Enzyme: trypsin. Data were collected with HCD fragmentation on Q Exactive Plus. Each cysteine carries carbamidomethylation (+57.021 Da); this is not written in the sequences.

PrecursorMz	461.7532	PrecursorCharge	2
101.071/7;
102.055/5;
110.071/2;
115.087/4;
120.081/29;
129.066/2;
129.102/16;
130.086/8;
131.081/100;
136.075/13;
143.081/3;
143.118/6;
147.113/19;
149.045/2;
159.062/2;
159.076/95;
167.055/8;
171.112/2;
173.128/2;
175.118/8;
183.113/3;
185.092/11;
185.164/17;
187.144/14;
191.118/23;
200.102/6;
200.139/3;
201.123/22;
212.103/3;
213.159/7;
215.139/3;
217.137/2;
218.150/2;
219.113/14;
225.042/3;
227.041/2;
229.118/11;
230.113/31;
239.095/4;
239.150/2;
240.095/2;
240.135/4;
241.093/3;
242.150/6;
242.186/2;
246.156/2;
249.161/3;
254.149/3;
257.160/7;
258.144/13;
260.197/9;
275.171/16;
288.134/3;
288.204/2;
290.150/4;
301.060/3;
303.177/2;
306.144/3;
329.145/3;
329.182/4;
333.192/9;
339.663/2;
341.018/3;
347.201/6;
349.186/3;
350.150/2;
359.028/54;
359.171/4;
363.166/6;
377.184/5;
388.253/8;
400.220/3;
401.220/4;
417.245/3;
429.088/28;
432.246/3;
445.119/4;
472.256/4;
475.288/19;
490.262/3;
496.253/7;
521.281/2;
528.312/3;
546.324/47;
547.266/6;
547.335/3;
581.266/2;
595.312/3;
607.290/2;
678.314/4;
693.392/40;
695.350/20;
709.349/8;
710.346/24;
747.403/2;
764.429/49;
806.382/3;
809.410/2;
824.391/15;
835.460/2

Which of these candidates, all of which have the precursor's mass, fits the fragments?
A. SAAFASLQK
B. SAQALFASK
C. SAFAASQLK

A, SAAFASLQK. Tally of matched b and y ions: 12 for A, 4 for B and 10 for C.

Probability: 0.99
Peak identities:
101.071  Imm-Q
115.087  int. AA-CO
120.081  Imm-F
129.102  y1-H2O
130.086  y1-NH3
131.081  a2
143.081  int. AA
147.113  y1
159.076  b2
173.128  int. SL-CO
183.113  int. SL-H2O
191.118  int. AF-CO
201.123  int. SL
212.103  b3-H2O
219.113  int. AF
230.113  b3
242.150  int. LQ
257.160  y2-H2O
258.144  y2-NH3
275.171  y2
288.134  int. FAS-H2O
290.150  int. AAF
306.144  int. FAS
329.182  int. SLQ
347.201  y6 2+
349.186  a4
359.171  b4-H2O
377.184  b4
388.253  y3
400.220  int. ASLQ
475.288  y4
528.312  y5-H2O
546.324  y5
693.392  y6
747.403  y7-NH3
764.429  y7
835.460  y8